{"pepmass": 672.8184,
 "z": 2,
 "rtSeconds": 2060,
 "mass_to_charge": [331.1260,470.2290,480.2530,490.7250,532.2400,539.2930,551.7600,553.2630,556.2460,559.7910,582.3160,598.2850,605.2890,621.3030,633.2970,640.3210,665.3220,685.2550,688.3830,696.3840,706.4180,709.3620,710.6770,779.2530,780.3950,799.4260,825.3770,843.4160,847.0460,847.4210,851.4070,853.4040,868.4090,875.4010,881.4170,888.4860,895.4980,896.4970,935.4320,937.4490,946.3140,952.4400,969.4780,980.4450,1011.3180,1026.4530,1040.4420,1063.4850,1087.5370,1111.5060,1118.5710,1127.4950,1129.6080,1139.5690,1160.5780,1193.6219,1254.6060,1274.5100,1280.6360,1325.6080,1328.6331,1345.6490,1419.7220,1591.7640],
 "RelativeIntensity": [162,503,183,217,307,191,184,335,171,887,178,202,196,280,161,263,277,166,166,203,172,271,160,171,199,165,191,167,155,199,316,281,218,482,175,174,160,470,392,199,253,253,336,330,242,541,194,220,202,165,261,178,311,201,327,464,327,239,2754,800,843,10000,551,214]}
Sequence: RPTDYFAEM(+15.99)AK
Assignment confidence: 0.90
Modifications: oxidation on M9; Elemental formula: C59H89N15O19S; Calculated monoisotopic mass: 1343.6180 Da; Share of listed intensity explained: 8%; Cleavages seen: 5 of 10; Protein: Probable rRNA-processing protein EBP2 (EBNA1BP2, Q99848); Location: 132-142; Organism: Homo sapiens
What each peak is: b4 at 470.2290, b8^2+ at 490.7250, b5 at 633.2970, b7 at 851.4070, y7 at 875.4010, b8 at 980.4450, b9-CH4SO at 1063.4850, b9 at 1127.4950

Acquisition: This one is from Homo sapiens. Sample conditions: material: esophageal biopsy. Protein cleavage by trypsin. Source instrument: timsTOF Pro 2.